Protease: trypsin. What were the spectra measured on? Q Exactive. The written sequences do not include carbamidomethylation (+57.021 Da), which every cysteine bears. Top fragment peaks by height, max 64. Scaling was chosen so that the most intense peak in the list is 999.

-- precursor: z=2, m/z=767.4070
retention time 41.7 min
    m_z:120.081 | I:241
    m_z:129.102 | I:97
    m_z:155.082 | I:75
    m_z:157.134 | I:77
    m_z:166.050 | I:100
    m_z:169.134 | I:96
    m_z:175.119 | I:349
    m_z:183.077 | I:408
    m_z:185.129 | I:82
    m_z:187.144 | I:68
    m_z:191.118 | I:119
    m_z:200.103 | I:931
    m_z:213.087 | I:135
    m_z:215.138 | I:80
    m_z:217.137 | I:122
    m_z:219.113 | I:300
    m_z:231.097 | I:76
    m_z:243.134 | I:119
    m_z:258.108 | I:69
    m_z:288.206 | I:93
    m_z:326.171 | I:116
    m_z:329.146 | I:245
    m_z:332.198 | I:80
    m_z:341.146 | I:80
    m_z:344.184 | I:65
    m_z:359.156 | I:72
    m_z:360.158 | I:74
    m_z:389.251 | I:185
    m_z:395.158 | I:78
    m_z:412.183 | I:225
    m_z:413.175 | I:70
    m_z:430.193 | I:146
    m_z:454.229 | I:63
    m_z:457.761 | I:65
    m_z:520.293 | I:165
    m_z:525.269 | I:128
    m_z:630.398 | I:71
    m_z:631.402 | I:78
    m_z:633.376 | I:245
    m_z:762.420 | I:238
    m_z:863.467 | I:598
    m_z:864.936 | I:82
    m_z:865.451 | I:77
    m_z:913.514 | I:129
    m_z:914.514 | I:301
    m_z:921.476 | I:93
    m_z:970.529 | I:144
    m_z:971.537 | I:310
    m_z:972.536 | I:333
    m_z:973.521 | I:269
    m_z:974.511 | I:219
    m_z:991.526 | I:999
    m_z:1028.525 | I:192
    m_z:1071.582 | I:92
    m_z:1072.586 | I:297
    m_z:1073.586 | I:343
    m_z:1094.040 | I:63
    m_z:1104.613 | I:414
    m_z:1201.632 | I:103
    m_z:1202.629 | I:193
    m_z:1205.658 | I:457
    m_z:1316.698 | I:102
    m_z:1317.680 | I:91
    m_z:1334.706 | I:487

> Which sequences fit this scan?
AQETIQTELMTIR (confidence 99%)

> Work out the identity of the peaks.
175.119 [y1] | 183.077 [b2-NH3] | 187.144 [internal TI-CO] | 200.103 [b2] | 213.087 [internal ET-H2O] | 215.138 [internal TI] | 231.097 [internal ET] | 243.134 [internal EL] | 258.108 [internal QE] | 288.206 [y2] | 326.171 [internal ETI-H2O] | 329.146 [b3] | 341.146 [internal QET-H2O] | 344.184 [internal ETI] | 359.156 [internal QET] | 389.251 [y3] | 412.183 [b4-H2O] | 430.193 [b4] | 520.293 [y4] | 525.269 [b5-H2O] | 633.376 [y5] | 762.420 [y6] | 863.467 [y7] | 973.521 [y8-H2O] | 991.526 [y8] | 1104.613 [y9] | 1205.658 [y10] | 1316.698 [y11-H2O] | 1317.680 [y11-NH3] | 1334.706 [y11]
Looks chimeric with: FALETGPGEITQIR (2+, m/z 766.41): 219.113 [b2] | 332.198 [b3] | 630.398 [y5] | 913.514 [y8] | 970.529 [y9] | 1071.582 [y10]